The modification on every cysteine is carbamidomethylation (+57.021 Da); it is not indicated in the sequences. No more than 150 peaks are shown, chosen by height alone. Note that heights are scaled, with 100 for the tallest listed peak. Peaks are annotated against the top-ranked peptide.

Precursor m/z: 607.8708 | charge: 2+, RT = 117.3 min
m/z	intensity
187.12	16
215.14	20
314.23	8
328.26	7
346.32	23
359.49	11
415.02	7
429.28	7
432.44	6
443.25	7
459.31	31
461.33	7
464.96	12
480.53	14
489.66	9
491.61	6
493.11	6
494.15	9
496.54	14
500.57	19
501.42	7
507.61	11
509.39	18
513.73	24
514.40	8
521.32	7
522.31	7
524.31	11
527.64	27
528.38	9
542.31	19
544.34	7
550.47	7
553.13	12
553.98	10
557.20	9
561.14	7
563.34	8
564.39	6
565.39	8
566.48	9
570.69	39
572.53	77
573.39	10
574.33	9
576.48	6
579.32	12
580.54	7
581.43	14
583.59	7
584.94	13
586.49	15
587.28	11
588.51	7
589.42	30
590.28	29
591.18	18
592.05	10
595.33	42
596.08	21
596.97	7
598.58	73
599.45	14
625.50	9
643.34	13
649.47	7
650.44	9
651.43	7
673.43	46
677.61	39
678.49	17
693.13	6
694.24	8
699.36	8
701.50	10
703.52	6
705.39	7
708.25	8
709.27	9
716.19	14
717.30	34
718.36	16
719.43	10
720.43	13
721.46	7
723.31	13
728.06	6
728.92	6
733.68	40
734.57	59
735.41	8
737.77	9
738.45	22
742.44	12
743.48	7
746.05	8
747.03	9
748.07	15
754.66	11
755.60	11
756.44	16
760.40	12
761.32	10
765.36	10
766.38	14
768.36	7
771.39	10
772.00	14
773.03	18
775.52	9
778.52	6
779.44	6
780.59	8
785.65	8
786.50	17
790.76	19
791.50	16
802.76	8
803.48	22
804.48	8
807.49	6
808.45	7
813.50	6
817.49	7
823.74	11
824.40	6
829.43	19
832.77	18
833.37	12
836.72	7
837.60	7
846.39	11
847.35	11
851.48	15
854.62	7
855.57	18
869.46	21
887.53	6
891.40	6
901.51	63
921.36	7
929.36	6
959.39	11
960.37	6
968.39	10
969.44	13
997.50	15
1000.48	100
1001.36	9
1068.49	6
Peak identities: y3 +QAK at 346.32; y4 +L at 459.31; y5 +I at 572.53; y6 +T at 673.43; y7 +L at 786.50; y8 +D at 901.51; y9 +V at 1000.48; b2 +TL at 215.14; b3 +V at 314.23; b4 +D at 429.28; b5 +L at 542.31; b6 +T at 643.34; b7 +I at 756.44; b8 +L at 869.46; b9 +Q at 997.50; b5-H2O at 524.31; b7-H2O at 738.45; b8-H2O at 851.48; a2 at 187.12; precursor-H2O++ at 598.58; y5 13C at 573.39; y9 13C at 1001.36
Sequence: TLVDLTILQAK
Assignment confidence: high, 99%
Other contenders: -
Modifications: none
Elemental formula: C55H99N13O17
Calculated mass: 1213.7282 Da
Bond coverage: 8 of 10
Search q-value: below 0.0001
Observed mass: 1213.727 Da

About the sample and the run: Biological source: Magallana gigas. Conditions of this sample: material: gill mitochondria; extract: phosphoprotein-enriched mitochondrial proteins. The proteins had been digested by trypsin. Fragmentation mode: CID. Fragment tolerance: 0.5 m/z.